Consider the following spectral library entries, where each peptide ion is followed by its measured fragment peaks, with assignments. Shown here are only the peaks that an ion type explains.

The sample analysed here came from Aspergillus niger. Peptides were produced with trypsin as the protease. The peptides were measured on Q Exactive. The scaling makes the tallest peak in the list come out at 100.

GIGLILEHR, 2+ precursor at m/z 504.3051
84.045[7] E-H2O immonium
86.097[100] L/I immonium
110.071[23] H immonium
143.117[4] a2
158.092[4] y1-NH3
171.112[4] b2
175.118[35] y1
200.138[4] a3
228.133[44] b3
295.150[9] y2-NH3
312.177[43] y2
313.223[6] a4
341.217[8] b4
441.218[15] y3
554.302[34] y4
650.359[4] y5-NH3
667.386[50] y5
780.469[16] y6
Conf.: near certain

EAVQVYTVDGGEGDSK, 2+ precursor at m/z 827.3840
129.102[34] y1-H2O
136.075[41] Y immonium
143.117[11] internal AV-CO
147.112[13] y1
171.112[11] internal AV
173.091[44] a2
183.076[28] b2-H2O
200.138[26] internal VQ-CO
201.086[96] b2
216.133[15] y2-H2O
228.133[97] internal VQ
234.144[60] y2
235.144[16] internal VY-CO
263.138[11] internal VY
282.144[51] b3-H2O
299.170[28] internal AVQ
300.153[30] b3
359.118[16] internal DGGE
406.191[44] y4
410.200[28] b4-H2O
428.213[26] b4
535.233[18] y5
592.255[27] y6
631.266[14] y7-H2O
649.277[100] y7
764.301[67] y8
863.369[26] y9
964.417[49] y10
1109.466[12] y11-H2O
1127.479[69] y11
1226.548[18] y12
Conf.: near certain